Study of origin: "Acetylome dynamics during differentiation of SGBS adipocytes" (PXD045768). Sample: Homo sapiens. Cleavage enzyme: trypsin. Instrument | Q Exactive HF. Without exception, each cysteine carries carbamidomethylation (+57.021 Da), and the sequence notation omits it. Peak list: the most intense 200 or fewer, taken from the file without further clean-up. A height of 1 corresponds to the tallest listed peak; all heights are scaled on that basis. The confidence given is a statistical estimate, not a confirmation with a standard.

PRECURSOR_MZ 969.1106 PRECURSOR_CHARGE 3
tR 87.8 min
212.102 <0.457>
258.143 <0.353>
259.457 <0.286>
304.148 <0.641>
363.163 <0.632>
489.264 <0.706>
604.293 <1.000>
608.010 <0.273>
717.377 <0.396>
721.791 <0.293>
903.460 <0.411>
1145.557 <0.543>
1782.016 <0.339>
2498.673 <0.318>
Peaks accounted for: 212.10 [b2] | 258.14 [y2-18] | 489.26 [y4] | 604.29 [y5] | 717.38 [y6] | 721.79 [b13-17^2+] | 903.46 [y7] | 1145.56 [y9]
Putative peptide: NPGNQAAYEHFETMK[+42.0106]NQWIDNVEK - probable
Modified residues: acetylation on K15 | Molecular formula: C127H185N35O42S | Mass error: -1.3 ppm | Explained intensity: 63% | Protein match: Vinculin (VCL, P18206) | Position in protein: 685-708 | Observed mass: 2904.310 Da